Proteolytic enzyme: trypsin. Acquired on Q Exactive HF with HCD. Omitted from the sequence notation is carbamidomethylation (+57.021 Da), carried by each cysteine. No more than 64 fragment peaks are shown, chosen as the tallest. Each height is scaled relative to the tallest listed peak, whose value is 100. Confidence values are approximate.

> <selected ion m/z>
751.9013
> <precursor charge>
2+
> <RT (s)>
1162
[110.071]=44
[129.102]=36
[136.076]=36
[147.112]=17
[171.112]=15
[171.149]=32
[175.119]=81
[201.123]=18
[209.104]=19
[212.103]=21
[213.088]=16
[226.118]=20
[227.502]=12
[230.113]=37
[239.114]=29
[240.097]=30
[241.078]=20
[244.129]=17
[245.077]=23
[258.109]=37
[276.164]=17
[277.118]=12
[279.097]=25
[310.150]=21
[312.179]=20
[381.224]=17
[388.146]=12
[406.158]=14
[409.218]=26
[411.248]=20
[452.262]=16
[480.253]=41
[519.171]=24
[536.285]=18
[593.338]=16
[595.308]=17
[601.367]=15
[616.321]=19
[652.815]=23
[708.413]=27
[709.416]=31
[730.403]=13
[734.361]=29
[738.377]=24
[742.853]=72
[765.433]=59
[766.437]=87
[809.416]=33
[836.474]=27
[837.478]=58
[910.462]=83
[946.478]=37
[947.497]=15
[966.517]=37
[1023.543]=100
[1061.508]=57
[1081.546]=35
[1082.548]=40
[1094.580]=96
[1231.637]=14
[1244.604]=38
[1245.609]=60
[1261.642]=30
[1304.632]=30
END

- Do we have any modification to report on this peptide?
  None.

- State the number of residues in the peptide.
  Its length is 14 residues.

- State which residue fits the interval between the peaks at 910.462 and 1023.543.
  A difference of 113.081 is observed; it matches leucine or isoleucine (L/I), residue mass 113.084.

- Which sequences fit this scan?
  AVTHALTATTPYTR [near certain]

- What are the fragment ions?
  110.071 imm(H); 136.076 imm(Y); 171.112 b2; 175.119 y1; 276.164 y2; 310.150 int(THA); 381.224 a4; 409.218 b4; 452.262 a5; 480.253 b5; 536.285 y4; 593.338 b6; 616.321 y11++; 738.377 y6; 765.433 b8; 809.416 y7; 910.462 y8; 1023.543 y9; 1094.580 y10; 1231.637 y11

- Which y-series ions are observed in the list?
  y1, y2, y4, y6, y7, y8, y9, y10 and y11.

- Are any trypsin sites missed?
  There are none.